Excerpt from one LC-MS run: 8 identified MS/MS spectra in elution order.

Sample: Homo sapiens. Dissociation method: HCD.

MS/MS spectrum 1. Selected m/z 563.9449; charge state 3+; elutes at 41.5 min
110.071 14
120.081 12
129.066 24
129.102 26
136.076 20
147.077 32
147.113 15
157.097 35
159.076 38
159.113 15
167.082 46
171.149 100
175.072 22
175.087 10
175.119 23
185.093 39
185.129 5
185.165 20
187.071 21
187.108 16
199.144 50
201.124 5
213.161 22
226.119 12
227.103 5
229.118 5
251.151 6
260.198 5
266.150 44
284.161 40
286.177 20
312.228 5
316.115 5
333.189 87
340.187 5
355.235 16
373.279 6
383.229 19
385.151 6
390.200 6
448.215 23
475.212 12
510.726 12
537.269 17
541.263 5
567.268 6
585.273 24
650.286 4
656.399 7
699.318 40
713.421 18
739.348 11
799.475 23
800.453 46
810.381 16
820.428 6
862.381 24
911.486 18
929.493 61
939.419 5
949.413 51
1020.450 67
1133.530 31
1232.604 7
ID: SSPSVVLASYNHDGTR
Probability: 99%
Elemental formula: C71H112N22O26
Intensity explained: 43%
Protein: Dolichyl-diphosphooligosaccharide--protein glycosyltransferase subunit STT3B (STT3B, Q8TCJ2)
Fragment assignments: {"175.119": "y1+", "333.189": "y3+", "448.215": "y4+", "585.273": "y5+", "699.318": "y6+", "862.381": "y7+", "949.413": "y8+", "475.212": "y8++", "1020.450": "y9+", "510.726": "y9++", "1133.530": "y10+", "567.268": "y10++", "1232.604": "y11+", "175.072": "b2+", "147.077": "a2+", "266.150": "int. PSV-H2O", "284.161": "int. PSV", "286.177": "int. SVV", "312.228": "int. VVL", "383.229": "int. PSVV", "110.071": "imm H", "136.076": "imm Y"}

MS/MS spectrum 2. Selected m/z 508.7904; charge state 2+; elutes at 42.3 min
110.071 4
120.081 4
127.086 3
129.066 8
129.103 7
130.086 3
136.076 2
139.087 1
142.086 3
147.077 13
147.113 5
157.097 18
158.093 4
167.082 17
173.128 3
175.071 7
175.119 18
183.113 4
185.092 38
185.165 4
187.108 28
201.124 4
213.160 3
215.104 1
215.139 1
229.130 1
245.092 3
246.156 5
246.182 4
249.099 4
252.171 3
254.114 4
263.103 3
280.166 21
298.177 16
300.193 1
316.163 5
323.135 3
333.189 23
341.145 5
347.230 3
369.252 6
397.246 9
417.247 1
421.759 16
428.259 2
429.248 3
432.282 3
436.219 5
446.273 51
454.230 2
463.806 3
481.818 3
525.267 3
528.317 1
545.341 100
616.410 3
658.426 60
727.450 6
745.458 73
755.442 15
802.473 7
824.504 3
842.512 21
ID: SSPSIVLSAR
Probability: 99%
Elemental formula: C43H77N13O15
Intensity explained: 80%
Protein: Dolichyl-diphosphooligosaccharide--protein glycosyltransferase subunit STT3A (STT3A, P46977)
Fragment assignments: {"175.119": "y1+", "246.156": "y2+", "333.189": "y3+", "446.273": "y4+", "545.341": "y5+", "658.426": "y6+", "745.458": "y7+", "842.512": "y8+", "421.759": "y8++", "175.071": "b2+", "158.093": "y1-NH3+", "229.130": "y2-NH3+", "316.163": "y3-NH3+", "428.259": "y4-H2O+", "429.248": "y4-NH3+", "528.317": "y5-NH3+", "727.450": "y7-H2O+", "824.504": "y8-H2O+", "254.114": "b3-H2O+", "341.145": "b4-H2O+", "454.230": "b5-H2O+", "147.077": "a2+", "157.097": "int. SP-CO", "167.082": "int. SP-H2O", "173.128": "int. SI-CO", "183.113": "int. SI-H2O", "185.092": "int. SP", "185.165": "int. IV-CO", "201.124": "int. SI", "213.160": "int. IV", "280.166": "int. PSI-H2O", "298.177": "int. PSI", "300.193": "int. SIV", "397.246": "int. PSIV"}

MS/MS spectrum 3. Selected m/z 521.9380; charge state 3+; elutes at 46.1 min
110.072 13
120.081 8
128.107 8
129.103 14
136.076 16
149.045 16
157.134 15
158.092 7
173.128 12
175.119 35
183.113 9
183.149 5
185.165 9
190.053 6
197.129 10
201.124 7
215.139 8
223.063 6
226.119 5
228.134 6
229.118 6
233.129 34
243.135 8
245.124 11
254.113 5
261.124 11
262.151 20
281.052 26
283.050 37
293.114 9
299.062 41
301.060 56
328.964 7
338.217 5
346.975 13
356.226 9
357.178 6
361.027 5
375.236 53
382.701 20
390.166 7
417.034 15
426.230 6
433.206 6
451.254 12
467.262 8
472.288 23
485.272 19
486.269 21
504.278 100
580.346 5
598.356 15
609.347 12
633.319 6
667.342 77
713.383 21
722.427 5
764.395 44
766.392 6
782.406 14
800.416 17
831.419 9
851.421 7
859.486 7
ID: KNIEIDSPYEISR
Probability: 99%
Elemental formula: C68H110N18O24
Intensity explained: 62%
Protein: Dolichyl-diphosphooligosaccharide--protein glycosyltransferase subunit 1 (RPN1, P04843)
Fragment assignments: {"175.119": "y1+", "262.151": "y2+", "375.236": "y3+", "504.278": "y4+", "667.342": "y5+", "764.395": "y6+", "382.701": "y6++", "851.421": "y7+", "356.226": "b3+", "485.272": "b4+", "598.356": "b5+", "713.383": "b6+", "800.416": "b7+", "158.092": "y1-NH3+", "245.124": "y2-NH3+", "486.269": "y4-H2O+", "226.119": "b2-NH3+", "338.217": "b3-H2O+", "467.262": "b4-H2O+", "580.346": "b5-H2O+", "782.406": "b7-H2O+", "173.128": "int. IS-CO", "183.113": "int. IS-H2O", "201.124": "int. IS", "215.139": "int. IE-CO", "228.134": "int. NI", "229.118": "int. ID", "233.129": "int. PY-CO", "243.135": "int. IE", "261.124": "int. PY", "293.114": "int. YE", "357.178": "int. NIE", "390.166": "int. PYE", "136.076": "imm Y"}

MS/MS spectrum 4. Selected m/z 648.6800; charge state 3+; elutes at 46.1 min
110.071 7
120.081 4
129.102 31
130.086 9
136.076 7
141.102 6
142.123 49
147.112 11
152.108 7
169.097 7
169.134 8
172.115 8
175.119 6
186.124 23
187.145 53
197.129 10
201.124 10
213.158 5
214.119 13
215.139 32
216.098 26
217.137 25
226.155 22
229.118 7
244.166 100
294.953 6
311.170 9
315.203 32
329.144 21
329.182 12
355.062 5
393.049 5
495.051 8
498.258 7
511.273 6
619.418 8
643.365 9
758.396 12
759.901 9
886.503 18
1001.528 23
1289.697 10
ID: ITNVDLSTVDKDQSIAPK
Probability: 99%
Elemental formula: C83H142N22O31
Intensity explained: 71%
Protein: Dolichyl-diphosphooligosaccharide--protein glycosyltransferase subunit 2 (RPN2, P04844)
Fragment assignments: {"147.112": "y1+", "244.166": "y2+", "315.203": "y3+", "758.396": "y7+", "886.503": "y8+", "1001.528": "y9+", "215.139": "b2+", "329.182": "b3+", "129.102": "y1-H2O+", "130.086": "y1-NH3+", "226.155": "y2-H2O+", "197.129": "b2-H2O+", "311.170": "b3-H2O+", "187.145": "a2+", "141.102": "int. AP-CO", "169.097": "int. AP", "186.124": "int. NV-CO", "201.124": "int. LS", "214.119": "int. NV", "216.098": "int. TN", "229.118": "int. DL", "329.144": "int. NVD"}

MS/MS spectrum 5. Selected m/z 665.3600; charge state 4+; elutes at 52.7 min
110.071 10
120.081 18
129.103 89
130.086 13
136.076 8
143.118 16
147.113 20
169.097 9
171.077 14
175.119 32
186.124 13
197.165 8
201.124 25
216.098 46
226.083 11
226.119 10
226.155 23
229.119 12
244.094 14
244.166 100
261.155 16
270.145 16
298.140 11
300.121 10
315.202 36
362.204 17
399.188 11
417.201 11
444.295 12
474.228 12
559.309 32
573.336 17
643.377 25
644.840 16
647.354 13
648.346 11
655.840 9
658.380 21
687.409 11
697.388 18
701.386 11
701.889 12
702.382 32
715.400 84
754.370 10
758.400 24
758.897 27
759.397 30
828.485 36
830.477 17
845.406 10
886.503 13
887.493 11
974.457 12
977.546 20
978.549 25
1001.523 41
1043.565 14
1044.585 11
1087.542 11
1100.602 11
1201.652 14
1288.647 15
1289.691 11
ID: KISTEVGITNVDLSTVDKDQSIAPK
Probability: 99%
Elemental formula: C114H196N30O42
Intensity explained: 64%
Protein: Dolichyl-diphosphooligosaccharide--protein glycosyltransferase subunit 2 (RPN2, P04844)
Fragment assignments: {"147.113": "y1+", "244.166": "y2+", "315.202": "y3+", "643.377": "y6+", "758.400": "y7+", "886.503": "y8+", "1001.523": "y9+", "1100.602": "y10+", "1201.652": "y11+", "644.840": "y12++", "701.386": "y13++", "758.897": "y14++", "559.309": "b5+", "658.380": "b6+", "715.400": "b7+", "828.485": "b8+", "1043.565": "b10+", "129.103": "y1-H2O+", "130.086": "y1-NH3+", "226.155": "y2-H2O+", "697.388": "b7-H2O+", "687.409": "a7+", "169.097": "int. AP", "201.124": "int. IS", "216.098": "int. TN", "229.119": "int. EV", "244.094": "int. DQ", "417.201": "int. STEV", "701.889": "y13++ 13C", "759.397": "y14++ 13C"}

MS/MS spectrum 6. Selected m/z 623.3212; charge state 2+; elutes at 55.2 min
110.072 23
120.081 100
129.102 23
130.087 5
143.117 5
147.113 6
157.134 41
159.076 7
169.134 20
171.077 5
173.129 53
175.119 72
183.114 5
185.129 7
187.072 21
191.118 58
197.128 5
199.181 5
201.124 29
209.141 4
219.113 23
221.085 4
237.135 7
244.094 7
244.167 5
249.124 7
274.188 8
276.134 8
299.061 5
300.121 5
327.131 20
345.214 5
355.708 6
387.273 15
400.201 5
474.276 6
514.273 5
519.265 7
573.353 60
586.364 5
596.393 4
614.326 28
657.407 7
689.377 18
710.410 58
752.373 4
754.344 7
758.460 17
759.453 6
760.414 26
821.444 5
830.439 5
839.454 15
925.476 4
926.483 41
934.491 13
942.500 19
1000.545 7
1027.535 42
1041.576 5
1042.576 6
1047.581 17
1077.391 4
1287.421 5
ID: AFTSEHWLVR
Probability: 99%
Elemental formula: C58H84N16O15
Intensity explained: 50%
Protein: Dolichyl-diphosphooligosaccharide--protein glycosyltransferase subunit STT3B (STT3B, Q8TCJ2)
Fragment assignments: {"175.119": "y1+", "274.188": "y2+", "387.273": "y3+", "573.353": "y4+", "710.410": "y5+", "355.708": "y5++", "839.454": "y6+", "926.483": "y7+", "1027.535": "y8+", "514.273": "y8++", "219.113": "b2+", "821.444": "y6-H2O+", "191.118": "a2+", "249.124": "int. FT", "110.072": "imm H", "120.081": "imm F"}

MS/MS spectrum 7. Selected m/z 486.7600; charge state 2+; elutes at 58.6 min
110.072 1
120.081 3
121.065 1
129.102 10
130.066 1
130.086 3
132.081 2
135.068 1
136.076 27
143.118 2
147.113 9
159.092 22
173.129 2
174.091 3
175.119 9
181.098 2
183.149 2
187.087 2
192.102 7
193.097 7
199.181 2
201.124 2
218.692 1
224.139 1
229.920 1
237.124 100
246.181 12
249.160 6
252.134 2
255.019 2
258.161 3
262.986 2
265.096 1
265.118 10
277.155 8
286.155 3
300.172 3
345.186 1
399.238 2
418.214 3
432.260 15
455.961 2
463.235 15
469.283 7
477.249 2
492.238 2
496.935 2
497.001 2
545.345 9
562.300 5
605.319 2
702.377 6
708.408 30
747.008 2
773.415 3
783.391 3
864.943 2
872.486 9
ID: TYYLWVK
Probability: 90%
Elemental formula: C50H69N9O11
Intensity explained: 73%
Protein: Dolichyl-diphosphooligosaccharide--protein glycosyltransferase subunit STT3B (STT3B, Q8TCJ2)
Fragment assignments: {"147.113": "y1+", "246.181": "y2+", "432.260": "y3+", "545.345": "y4+", "708.408": "y5+", "265.118": "b2+", "129.102": "y1-H2O+", "130.086": "y1-NH3+", "237.124": "a2+", "249.160": "int. YL-CO", "258.161": "int. WV-CO", "277.155": "int. YL", "286.155": "int. WV", "300.172": "int. LW", "399.238": "int. LWV", "463.235": "int. YLW", "562.300": "int. YLWV", "136.076": "imm Y", "159.092": "imm W"}

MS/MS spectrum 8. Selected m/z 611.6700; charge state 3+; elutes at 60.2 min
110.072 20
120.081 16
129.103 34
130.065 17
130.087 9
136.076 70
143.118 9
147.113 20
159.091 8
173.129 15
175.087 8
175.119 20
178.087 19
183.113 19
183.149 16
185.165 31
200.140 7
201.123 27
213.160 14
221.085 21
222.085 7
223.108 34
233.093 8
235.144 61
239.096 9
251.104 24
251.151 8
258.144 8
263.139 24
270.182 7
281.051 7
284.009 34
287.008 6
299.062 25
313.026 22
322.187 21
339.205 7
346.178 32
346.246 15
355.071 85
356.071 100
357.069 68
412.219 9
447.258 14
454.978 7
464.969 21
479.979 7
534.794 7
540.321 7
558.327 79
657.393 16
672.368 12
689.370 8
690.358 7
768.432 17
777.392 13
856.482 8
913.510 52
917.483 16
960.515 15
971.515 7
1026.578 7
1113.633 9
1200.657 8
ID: YSIVGLSSLGAQVPDAKK
Probability: 90%
Elemental formula: C82H137N21O26
Intensity explained: 35%
Protein: Dolichyl-diphosphooligosaccharide--protein glycosyltransferase subunit 2 (RPN2, P04844)
Fragment assignments: {"147.113": "y1+", "346.246": "y3+", "558.327": "y5+", "657.393": "y6+", "856.482": "y8+", "913.510": "y9+", "1026.578": "y10+", "1113.633": "y11+", "1200.657": "y12+", "251.104": "b2+", "129.103": "y1-H2O+", "130.087": "y1-NH3+", "540.321": "y5-H2O+", "768.432": "y7-NH3+", "233.093": "b2-H2O+", "346.178": "b3-H2O+", "223.108": "a2+", "258.144": "int. GLS", "270.182": "int. IVG", "412.219": "int. PDAK", "136.076": "imm Y"}